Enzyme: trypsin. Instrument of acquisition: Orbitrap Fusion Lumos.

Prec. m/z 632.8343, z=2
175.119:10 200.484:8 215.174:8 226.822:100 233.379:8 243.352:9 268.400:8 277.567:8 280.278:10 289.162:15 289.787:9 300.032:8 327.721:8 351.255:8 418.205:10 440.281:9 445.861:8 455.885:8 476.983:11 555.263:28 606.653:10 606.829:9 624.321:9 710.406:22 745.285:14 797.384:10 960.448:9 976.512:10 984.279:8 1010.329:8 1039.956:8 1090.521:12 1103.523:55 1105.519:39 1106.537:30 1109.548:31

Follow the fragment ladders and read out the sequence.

Precursor neutral mass is 1263.654 Da (m/z 632.8343, charge state 2+).

y ladder as read from the C-terminus, with water plus a proton (19.018) as the base:
y1 175.119: +156.101 = R
y2 289.162: +114.043 = N
y3 418.205: +129.043 = E
y4 555.263: +137.058 = H
y6 797.384: +242.121 = maybe E + L/I, or N + Q; order not shown
From: last y ion; to: whole peptide (MH+); difference: 467.28 = Y with the terminal +304.21

b ions in order from the N-terminus, measured from a proton (1.007):
b? 710.406: +709.399 = an open gap
b? 976.512: +266.106 = maybe E + H; order not shown
From the last b ion to the whole peptide (MH+, less water): 270.14 = maybe N + R; order not shown

Sequence with mass gaps: [TMTpro]-Y(242.121 Da)HENR.

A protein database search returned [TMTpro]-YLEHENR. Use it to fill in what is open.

242.121 = LE (calculated 242.127)
Its calculated mass is 1263.653 Da, and the precursor gives 1263.654.

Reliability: very high, 98%
Interpreted peaks:
y(1)+	175.12
y(2)+	289.16
y(3)+	418.21
a(1)+	440.28
y(4)+	555.26
precursor-NH3++	624.32
b(3)+	710.41
y(6)+	797.38
b(5)+	976.51